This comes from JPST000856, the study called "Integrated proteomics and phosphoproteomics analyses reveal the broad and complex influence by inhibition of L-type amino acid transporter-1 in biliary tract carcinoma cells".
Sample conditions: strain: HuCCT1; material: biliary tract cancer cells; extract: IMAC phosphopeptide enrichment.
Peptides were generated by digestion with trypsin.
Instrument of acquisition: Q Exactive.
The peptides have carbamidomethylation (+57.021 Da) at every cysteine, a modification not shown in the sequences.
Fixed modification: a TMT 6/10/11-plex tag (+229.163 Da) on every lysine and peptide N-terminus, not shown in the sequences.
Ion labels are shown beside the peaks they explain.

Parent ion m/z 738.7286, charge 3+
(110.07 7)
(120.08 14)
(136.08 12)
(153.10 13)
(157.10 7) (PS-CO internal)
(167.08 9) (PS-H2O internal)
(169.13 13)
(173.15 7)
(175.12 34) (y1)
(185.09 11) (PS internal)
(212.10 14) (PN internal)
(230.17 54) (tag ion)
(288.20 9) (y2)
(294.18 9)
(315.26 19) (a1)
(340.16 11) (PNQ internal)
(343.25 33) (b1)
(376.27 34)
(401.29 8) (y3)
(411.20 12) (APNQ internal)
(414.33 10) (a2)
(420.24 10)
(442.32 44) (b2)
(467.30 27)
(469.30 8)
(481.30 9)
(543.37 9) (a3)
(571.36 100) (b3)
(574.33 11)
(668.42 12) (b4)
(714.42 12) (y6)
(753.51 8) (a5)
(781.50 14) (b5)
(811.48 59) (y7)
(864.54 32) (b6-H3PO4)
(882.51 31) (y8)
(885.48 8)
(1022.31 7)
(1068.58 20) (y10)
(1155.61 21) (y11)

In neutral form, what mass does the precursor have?
The neutral mass is 2213.164 Da, from (m/z − 1.00728) × 3.

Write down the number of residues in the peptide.
18 residues.

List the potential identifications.
LVEPLT[+79.9663]PSGEAPNQALLR
Confidence in the match: 99%

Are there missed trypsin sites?
It has none.

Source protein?
Epidermal growth factor receptor (EGFR, P00533), residues 688 to 705.